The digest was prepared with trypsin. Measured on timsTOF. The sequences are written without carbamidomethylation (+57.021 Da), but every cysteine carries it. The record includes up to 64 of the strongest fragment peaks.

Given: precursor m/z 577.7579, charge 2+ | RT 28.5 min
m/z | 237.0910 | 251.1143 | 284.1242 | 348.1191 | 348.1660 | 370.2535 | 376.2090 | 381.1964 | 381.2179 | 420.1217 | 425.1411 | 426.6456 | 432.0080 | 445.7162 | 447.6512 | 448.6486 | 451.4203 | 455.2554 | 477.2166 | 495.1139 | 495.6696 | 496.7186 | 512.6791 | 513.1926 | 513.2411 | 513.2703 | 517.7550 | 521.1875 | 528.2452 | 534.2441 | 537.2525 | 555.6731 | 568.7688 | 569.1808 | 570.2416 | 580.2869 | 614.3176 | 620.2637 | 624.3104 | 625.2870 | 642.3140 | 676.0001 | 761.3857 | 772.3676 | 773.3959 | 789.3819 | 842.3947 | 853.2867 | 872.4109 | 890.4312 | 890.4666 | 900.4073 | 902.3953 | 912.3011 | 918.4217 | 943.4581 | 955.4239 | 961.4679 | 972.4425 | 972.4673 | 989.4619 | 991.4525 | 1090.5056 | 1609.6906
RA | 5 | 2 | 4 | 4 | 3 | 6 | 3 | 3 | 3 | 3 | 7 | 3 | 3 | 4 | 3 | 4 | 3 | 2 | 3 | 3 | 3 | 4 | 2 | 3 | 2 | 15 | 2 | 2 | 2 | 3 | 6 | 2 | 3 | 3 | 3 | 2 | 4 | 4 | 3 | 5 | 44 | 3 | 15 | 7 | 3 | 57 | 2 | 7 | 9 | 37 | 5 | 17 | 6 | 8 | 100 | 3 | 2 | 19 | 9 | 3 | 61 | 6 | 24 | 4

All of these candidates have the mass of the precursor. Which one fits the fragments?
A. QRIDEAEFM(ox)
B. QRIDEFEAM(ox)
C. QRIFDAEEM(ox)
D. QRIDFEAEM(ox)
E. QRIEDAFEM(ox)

B, sequence QRIDEFEAM(ox). b and y ions matched to peaks: 5 for A, 7 for B, 1 for C, 3 for D and 3 for E.

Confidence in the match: probable
Peak identities: 237.0910 [y2], 513.1926 [y4], 513.2703 [b4], 642.3140 [b5], 789.3819 [b6], 918.4217 [b7], 989.4619 [b8], 348.1191 [y3-H2O], 381.2179 [b3-NH3], 624.3104 [b5-H2O], 625.2870 [b5-NH3], 772.3676 [b6-NH3], 900.4073 [b7-H2O], 972.4425 [b8-NH3], 370.2535 [a3], 614.3176 [a5], 761.3857 [a6], 890.4312 [a7], 961.4679 [a8]